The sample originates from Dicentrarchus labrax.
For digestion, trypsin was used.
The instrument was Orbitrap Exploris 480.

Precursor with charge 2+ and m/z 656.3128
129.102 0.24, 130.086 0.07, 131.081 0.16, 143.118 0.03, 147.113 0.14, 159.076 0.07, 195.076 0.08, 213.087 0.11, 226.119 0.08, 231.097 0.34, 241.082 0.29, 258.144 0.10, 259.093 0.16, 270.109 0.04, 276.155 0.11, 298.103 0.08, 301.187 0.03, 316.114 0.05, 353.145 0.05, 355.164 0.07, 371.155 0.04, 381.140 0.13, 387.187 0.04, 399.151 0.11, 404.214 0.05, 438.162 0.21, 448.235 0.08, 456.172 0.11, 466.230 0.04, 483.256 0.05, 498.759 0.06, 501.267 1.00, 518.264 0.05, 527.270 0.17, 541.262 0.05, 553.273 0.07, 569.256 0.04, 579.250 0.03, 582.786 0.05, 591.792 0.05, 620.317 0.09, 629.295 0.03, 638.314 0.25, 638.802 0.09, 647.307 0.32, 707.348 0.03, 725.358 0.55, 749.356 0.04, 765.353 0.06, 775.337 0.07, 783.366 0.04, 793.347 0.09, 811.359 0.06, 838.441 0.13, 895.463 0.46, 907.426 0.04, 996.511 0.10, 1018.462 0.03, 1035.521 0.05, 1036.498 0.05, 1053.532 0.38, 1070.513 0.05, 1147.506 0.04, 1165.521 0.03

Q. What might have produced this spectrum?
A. EEGTGISHPQEK, 99%

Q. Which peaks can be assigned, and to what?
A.
mz,ion
147.113,y1
276.155,y2
404.214,y3
501.267,y4
725.358,y6
838.441,y7
895.463,y8
448.235,y8(2+)
996.511,y9
498.759,y9(2+)
1053.532,y10
527.270,y10(2+)
591.792,y11(2+)
259.093,b2
316.114,b3
811.359,b8
1165.521,b11
129.102,y1-18
130.086,y1-17
258.144,y2-18
387.187,y3-17
483.256,y4-18
620.317,y5-18
707.348,y6-18
1035.521,y10-18
1036.498,y10-17
518.264,y10-18(2+)
582.786,y11-18(2+)
241.082,b2-18
298.103,b3-18
399.151,b4-18
456.172,b5-18
569.256,b6-18
793.347,b8-18
1018.462,b10-18
1147.506,b11-18
231.097,a2
783.366,a8
647.307,precursor-18(2+)
131.081,internal GT-28
159.076,internal GT
226.119,internal PQ
355.164,internal PQE

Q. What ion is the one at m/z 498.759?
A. m/z 498.759 is y9(2+): the last 9 residues (TGISHPQEK), charge 2+.

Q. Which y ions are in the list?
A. y1, y2, y3, y4, y6, y7, y8, y9, y10 and y11.